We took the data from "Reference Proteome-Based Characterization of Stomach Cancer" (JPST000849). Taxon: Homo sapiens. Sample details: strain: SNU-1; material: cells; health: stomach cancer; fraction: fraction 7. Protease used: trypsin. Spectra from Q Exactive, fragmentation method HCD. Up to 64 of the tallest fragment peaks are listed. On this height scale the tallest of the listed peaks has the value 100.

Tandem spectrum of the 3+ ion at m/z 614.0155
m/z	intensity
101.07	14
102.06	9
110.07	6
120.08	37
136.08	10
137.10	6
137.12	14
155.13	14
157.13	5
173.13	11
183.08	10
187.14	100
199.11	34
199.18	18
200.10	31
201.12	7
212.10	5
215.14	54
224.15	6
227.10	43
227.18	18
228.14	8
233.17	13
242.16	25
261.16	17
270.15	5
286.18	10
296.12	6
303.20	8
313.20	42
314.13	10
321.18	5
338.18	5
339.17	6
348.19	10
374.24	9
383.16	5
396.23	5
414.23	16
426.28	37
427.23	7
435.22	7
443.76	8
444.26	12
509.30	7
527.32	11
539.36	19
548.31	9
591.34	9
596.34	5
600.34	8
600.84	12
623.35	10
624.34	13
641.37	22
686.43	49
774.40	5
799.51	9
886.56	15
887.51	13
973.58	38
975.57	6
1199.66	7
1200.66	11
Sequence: TLAQLNPESSLFIIASK(+8.01) [0.99]
Modifications: a heavy SILAC label on K17; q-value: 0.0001; Source protein: Glucose-6-phosphate isomerase (GPI, P06744); Residues: 195-211; Order taken from the database: T1-L2, P7-E8
Fragment ions: a_2 (187.14) | b_2 (215.14) | y_6 (686.43) | int(PE) (227.10) | y_3 (313.20) | y_9 (973.58) | F immonium (120.08) | y_4 (426.28) | int(PE-28) (199.11) | int(AQ) (200.10) | y_2 (242.16) | b_6 (641.37) | y_5 (539.36) | int(II-28) (199.18) | int(II) (227.18) | int(LF) (261.16) | b_4 (414.23) | y_8 (886.56) | Q immonium (101.07) | y_1 (155.13) | y_1-18 (137.12) | b_6-17 (624.34) | int(LF-28) (233.17) | y_11^2 isotope (600.84) | b_5 (527.32) | int(SL-28) (173.13) | b_3 (286.18) | b_6-18 (623.35) | int(PES) (314.13) | int(SLF) (348.19) | int(LFI) (374.24) | y_11-18^2 (591.34) | y_7 (799.51) | E immonium (102.06) | int(LN) (228.14) | y_11^2 (600.34) | y_11 (1199.66) | int(SSLF) (435.22) | int(SL) (201.12) | int(AQLN) (427.23) | b_5-18 (509.30) | y_2-18 (224.15) | int(PES-18) (296.12) | int(NP) (212.10) | b_4-18 (396.23)